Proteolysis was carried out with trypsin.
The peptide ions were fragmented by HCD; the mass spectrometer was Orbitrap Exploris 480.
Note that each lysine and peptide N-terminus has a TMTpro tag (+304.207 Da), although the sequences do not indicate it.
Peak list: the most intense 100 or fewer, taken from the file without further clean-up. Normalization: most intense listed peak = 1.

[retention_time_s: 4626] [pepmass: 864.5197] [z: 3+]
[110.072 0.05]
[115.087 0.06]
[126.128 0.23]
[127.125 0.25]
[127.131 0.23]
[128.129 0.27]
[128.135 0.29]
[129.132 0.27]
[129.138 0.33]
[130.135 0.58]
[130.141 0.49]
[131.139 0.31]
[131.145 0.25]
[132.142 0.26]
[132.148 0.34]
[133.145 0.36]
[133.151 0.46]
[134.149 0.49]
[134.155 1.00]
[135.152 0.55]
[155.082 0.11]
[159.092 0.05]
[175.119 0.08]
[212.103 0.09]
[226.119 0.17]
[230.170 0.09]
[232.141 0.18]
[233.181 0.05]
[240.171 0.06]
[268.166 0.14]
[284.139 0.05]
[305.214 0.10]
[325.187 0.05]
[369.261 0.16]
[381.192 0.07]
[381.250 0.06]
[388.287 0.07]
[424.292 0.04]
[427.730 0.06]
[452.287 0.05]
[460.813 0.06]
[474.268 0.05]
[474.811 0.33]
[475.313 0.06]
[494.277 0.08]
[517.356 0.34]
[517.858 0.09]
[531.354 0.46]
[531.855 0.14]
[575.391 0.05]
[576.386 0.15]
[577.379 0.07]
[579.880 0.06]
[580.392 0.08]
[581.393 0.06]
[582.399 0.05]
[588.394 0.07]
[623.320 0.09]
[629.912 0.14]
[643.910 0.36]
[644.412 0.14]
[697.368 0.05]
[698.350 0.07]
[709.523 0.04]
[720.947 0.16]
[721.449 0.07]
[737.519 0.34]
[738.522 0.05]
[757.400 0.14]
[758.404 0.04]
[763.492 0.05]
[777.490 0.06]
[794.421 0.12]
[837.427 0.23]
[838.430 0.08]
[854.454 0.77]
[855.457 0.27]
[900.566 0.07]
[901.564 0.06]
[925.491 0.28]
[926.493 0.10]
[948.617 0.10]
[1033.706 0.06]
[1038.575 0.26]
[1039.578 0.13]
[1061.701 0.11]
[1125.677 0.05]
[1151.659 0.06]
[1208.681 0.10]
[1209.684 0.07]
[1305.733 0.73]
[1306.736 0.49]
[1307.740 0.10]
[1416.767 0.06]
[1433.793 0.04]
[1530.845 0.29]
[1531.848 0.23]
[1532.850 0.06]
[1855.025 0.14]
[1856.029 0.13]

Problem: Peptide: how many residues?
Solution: 18 residues in total.

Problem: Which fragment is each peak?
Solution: 126.128: reporter, 127.125: reporter, 127.131: reporter, 128.129: reporter, 128.135: reporter, 129.132: reporter, 129.138: reporter, 130.135: reporter, 130.141: reporter, 131.139: reporter, 131.145: reporter, 132.142: reporter, 132.148: reporter, 133.145: reporter, 133.151: reporter, 134.149: reporter, 134.155: reporter, 135.152: reporter, 155.082: int. PG, 159.092: immonium W, 175.119: y1, 212.103: int. PN, 226.119: int. PQ, 232.141: y2, 268.166: int. PGI, 284.139: int. PW, 305.214: tag ion, 325.187: int. PNL, 369.261: b1^2, 381.192: int. PPW, 381.250: int. PGIL, 427.730: y7^2, 452.287: int. PGILA, 474.268: y4, 474.811: b3^2, 475.313: b3^2 13C, 494.277: int. PPWL, 531.354: b4^2, 531.855: b4^2 13C, 579.880: b5^2, 623.320: int. PPWLE, 643.910: b6^2, 644.412: b6^2 13C, 709.523: a1, 720.947: b8^2, 721.449: b8^2 13C, 737.519: b1, 738.522: b1 13C, 757.400: y6, 758.404: y6 13C, 777.490: b9^2, 837.427: y7-NH3, 838.430: y7-NH3 13C, 854.454: y7, 855.457: y7 13C, 925.491: y8, 926.493: y8 13C, 948.617: b3, 1033.706: a4, 1038.575: y9, 1039.578: y9 13C, 1061.701: b4, 1151.659: y10, 1208.681: y11, 1209.684: y11 13C, 1305.733: y12, 1306.736: y12 13C, 1307.740: y12 13C2, 1416.767: y13-NH3, 1433.793: y13, 1530.845: y14, 1531.848: y14 13C, 1532.850: y14 13C2, 1855.025: y17, 1856.029: y17 13C

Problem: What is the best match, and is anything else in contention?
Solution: {"KPNLPQPGILAPPWLEGR": "near certain"}

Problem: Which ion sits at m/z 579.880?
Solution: Peak m/z 579.880 -> b5^2: the first 5 residues (KPNLP), charge 2+.